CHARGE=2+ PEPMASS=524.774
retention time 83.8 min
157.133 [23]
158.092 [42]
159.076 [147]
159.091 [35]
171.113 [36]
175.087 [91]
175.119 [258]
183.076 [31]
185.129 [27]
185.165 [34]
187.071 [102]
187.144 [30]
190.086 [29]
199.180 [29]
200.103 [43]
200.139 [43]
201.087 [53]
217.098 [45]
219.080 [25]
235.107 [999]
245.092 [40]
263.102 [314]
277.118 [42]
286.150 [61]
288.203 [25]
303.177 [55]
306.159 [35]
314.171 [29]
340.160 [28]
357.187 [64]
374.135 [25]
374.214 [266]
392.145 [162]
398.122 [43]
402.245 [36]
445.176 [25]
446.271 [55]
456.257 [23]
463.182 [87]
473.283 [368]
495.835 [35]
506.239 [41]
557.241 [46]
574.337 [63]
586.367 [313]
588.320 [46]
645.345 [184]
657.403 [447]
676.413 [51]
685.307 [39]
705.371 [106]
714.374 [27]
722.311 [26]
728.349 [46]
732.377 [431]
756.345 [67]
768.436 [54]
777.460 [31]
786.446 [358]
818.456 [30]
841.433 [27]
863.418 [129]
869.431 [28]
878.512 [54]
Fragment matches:
175.12 y1+
303.18 y2+
374.21 y3+
473.28 y4+
586.37 y5+
657.40 y6+
786.45 y7+
263.10 b2+
392.15 b3+
463.18 b4+
158.09 y1-NH3+
286.15 y2-NH3+
357.19 y3-NH3+
456.26 y4-NH3+
768.44 y7-H2O+
245.09 b2-H2O+
374.14 b3-H2O+
445.18 b4-H2O+
235.11 a2+
157.13 internal AL-CO
171.11 internal VA
183.08 internal EA-H2O
185.13 internal AL
200.10 internal AQ
201.09 internal EA
277.12 internal FE
314.17 internal EAL
Best match: DFEALVAQR
Probability correct: 99%
Modifications: none | Chemical formula: C46H73N13O15 | Theoretical neutral mass: 1047.5349 Da | Explained intensity: 64% | Backbone bonds with an ion: 7 of 8 | Taxon: Ruegeria pomeroyi | Precursor neutral mass: 1047.533 Da
Likely interfering peptide: DAMSGWNLR/2 at m/z 525.24, with b2+ 187.07, y2+ 288.20, y3+ 402.25, y4+ 588.32, y5+ 645.35, y6+ 732.38, y7+ 863.42

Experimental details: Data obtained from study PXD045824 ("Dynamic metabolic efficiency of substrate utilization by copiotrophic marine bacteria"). Species in the dataset: Alteromonas macleodii and Ruegeria pomeroyi DSS-3. Sample details: strain: DSS-3; material: cells; medium: acetate. The peptides result from digestion with trypsin. Note that the instrument was Orbitrap Fusion.